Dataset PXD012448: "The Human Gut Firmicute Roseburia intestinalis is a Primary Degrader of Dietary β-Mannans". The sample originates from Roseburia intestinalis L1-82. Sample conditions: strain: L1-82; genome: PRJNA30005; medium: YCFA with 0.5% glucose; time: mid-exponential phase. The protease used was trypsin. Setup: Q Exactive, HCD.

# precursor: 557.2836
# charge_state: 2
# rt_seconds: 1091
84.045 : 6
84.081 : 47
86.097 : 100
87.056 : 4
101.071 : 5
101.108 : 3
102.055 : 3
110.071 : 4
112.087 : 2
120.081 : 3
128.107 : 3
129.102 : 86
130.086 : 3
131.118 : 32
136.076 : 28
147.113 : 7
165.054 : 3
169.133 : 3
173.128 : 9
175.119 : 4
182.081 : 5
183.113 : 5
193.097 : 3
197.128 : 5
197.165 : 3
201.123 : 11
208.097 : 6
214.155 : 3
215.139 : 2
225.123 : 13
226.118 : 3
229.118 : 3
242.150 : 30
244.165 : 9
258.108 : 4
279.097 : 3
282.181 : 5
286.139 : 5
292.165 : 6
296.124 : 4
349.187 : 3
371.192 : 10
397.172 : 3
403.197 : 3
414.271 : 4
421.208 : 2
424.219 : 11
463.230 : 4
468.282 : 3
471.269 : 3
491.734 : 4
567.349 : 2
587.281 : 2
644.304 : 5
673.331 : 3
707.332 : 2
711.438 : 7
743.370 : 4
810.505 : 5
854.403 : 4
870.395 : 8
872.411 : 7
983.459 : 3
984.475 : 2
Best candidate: LQEVGYKNY
Certainty: almost certain
Alternative assignments: none
Chemical formula: C51H76N12O16
Calculated monoisotopic mass: 1112.5502 Da
Intensity explained: 57%
Cleavages seen: 7 of 8
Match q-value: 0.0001
From protein: N5-carboxyaminoimidazole ribonucleotide mutase (purE, C7G6K0)
Residues: 158-166
Order not shown by the fragments: L1-Q2
What each peak is: Imm-L/I (86.097); Imm-K-17 (84.081); b2 (242.150); Imm-Y (136.076); b2-17 (225.123); internal-EV-28 (201.123); y3 (424.219); b3 (371.192); y7 (872.411); internal-YK (292.165); Imm-E-18 (84.045); y5 (644.304); y1 (182.081); Imm-Q (101.071); internal-EVG (286.139); y8-18^2 (491.734); internal-GYKN (463.230); y2 (296.124); Imm-N (87.056); internal-QE (258.108); y6 (743.370); y7-18 (854.403); internal-EV (229.118); Imm-E (102.055); y2-17 (279.097); internal-GYK (349.187); Imm-K (101.108); a2 (214.155); y4 (587.281)